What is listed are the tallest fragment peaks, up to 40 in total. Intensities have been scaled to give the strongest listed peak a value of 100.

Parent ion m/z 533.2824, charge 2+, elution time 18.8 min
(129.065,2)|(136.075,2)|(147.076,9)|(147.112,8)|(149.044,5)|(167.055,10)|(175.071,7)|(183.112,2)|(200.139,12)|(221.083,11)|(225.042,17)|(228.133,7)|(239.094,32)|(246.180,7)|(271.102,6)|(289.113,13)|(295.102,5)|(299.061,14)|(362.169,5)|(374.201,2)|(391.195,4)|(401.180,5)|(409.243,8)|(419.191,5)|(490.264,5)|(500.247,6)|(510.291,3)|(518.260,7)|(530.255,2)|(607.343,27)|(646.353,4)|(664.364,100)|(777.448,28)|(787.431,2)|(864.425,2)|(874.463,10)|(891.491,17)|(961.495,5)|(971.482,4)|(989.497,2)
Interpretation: SSNLGPTYVK
Est. probability: 0.99
Modified residues: none | Protein's organism: Spironucleus salmonicida | Precursor neutral mass: 1064.550 Da | Order taken from the database: none
Fragment ions: y1 (147.112), y2 (246.180), y3 (409.243), y4 (510.291), y5 (607.343), y6 (664.364), y7 (777.448), y8 (891.491), b2 (175.071), b3 (289.113), y6-H2O (646.353), y8-NH3 (874.463), y9-NH3 (961.495), b3-H2O (271.102), a2 (147.076), internal NL-CO (200.139), internal NL (228.133), internal PTY (362.169), internal GPTY (419.191), imm. Y (136.075)

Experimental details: The sample was prepared from Spironucleus salmonicida. Recorded for this sample: extract: native anti-HA co-immunoprecipitation eluate. Cleavage enzyme: trypsin. Spectrometer: Orbitrap Fusion Lumos.